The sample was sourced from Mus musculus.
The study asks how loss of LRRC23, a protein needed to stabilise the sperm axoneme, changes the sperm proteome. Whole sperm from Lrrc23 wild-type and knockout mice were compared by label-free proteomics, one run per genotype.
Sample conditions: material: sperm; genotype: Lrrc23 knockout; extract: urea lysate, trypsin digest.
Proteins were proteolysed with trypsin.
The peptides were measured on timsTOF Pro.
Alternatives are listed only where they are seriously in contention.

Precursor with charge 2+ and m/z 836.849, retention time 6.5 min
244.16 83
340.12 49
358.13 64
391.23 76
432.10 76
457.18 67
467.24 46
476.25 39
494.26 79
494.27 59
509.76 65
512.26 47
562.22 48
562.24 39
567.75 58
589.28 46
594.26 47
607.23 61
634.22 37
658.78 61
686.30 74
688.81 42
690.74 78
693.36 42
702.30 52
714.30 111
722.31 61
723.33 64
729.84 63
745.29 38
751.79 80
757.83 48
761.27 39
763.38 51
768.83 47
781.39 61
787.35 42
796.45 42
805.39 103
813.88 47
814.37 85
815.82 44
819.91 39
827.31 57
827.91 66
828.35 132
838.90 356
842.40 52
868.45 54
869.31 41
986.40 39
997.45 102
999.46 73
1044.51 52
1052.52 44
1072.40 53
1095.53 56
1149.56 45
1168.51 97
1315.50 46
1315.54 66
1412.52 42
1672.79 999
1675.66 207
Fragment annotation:
  391.23 y3
  693.36 y6
  997.45 y9
  1168.51 y11
  722.31 y13(2+)
  358.13 b3
  562.22 b5
  340.12 b3-H2O
  1412.52 b13-NH3
  828.35 prec-NH3(2+)
Matches: {"[Carbamidomethyl]-GDQFGNC[Carbamidomethyl]GSSSQFPK": 0.35, "none of these": 0.65}
Observed mass: 1671.683 Da